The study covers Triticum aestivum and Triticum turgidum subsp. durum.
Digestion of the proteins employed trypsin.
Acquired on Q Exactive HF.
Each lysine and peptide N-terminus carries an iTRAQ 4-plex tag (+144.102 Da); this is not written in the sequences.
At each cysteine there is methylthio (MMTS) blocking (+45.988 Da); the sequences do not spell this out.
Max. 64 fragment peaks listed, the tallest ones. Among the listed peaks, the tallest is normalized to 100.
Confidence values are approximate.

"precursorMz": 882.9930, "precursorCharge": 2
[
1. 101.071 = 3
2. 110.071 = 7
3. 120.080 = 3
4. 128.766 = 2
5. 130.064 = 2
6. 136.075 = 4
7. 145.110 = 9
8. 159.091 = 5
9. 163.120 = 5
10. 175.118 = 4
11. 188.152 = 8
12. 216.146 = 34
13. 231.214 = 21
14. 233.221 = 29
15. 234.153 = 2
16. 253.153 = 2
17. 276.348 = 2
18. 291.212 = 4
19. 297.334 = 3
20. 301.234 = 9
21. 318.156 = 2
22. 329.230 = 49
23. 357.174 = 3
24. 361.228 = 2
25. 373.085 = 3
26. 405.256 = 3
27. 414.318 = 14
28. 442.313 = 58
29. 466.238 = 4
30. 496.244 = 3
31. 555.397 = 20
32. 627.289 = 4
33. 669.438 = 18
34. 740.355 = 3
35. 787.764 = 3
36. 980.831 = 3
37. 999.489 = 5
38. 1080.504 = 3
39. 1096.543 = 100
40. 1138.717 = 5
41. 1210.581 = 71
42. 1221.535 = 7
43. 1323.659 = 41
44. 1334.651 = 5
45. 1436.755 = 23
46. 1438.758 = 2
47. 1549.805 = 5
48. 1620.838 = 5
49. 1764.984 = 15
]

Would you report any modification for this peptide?
No, none.

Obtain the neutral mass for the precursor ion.
1763.971 Da, i.e. (m/z − 1.00728) × 2.

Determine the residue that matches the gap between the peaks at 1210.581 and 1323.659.
The spacing comes out at 113.078. That corresponds to leucine or isoleucine (L/I), residue mass 113.084.

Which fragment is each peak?
175.118: y1; 496.244: y4; 627.289: y5; 999.489: y9; 1096.543: y10; 1210.581: y11; 1323.659: y12; 1436.755: y13; 216.146: b1; 329.230: b2; 442.313: b3; 555.397: b4; 669.438: b5; 188.152: a1; 301.234: a2; 414.318: a3; 1764.984: parent; 357.174: PTSA internal; 136.075: imm Y; 145.110: tag ion

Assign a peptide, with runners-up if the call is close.
AILLNPTSAIMYGTR, confident, 99%

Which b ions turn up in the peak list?
b1, b2, b3, b4 and b5.

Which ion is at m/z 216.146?
At m/z 216.146 the ion is b1, which denotes the first residue (A), charge 1+.

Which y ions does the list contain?
y1, y4, y5, y9, y10, y11, y12 and y13.

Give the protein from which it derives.
STI1 domain-containing protein (TRITD_6Bv1G000830, A0A9R0YBK1, Triticum turgidum), residues 192 to 206 (not unique: other genes encoding it, 4).